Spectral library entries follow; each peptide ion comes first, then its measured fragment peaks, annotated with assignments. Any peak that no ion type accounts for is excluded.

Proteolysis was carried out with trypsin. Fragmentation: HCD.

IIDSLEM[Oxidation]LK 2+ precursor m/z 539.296
```
> 147.112|1 [y1]
> 173.128|2 [SL-CO internal]
> 199.180|52 [a2]
> 201.123|7 [SL internal]
> 227.175|9 [b2]
> 229.118|2 [ID internal]
> 260.197|3 [y2]
> 342.204|3 [b3]
> 407.232|5 [y3]
> 445.190|2 [DSLE internal]
> 482.759|2 [y8^2]
> 536.276|3 [y4]
> 649.357|3 [y5]
> 653.342|2 [b6-H2O]
> 672.391|6 [y6-CH4SO]
> 718.393|2 [y6-H2O]
> 736.395|15 [y6]
> 787.418|40 [y7-CH4SO]
> 851.430|100 [y7]
> 900.502|7 [y8-CH4SO]
> 964.516|43 [y8]
```
Match confidence: 0.99

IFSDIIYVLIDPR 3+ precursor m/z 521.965
```
> 158.091|2 [y1-NH3]
> 175.119|14 [y1]
> 213.160|3 [VL internal]
> 227.174|2 [II internal]
> 233.164|5 [a2]
> 261.161|3 [b2]
> 272.171|100 [y2]
> 316.150|4 [SDI internal]
> 350.134|4 [FSD internal]
> 429.234|3 [SDII internal]
> 463.218|4 [b4]
> 576.306|6 [b5]
> 613.368|14 [y5]
> 712.433|6 [y6]
> 875.511|4 [y7]
```
Match confidence: 0.99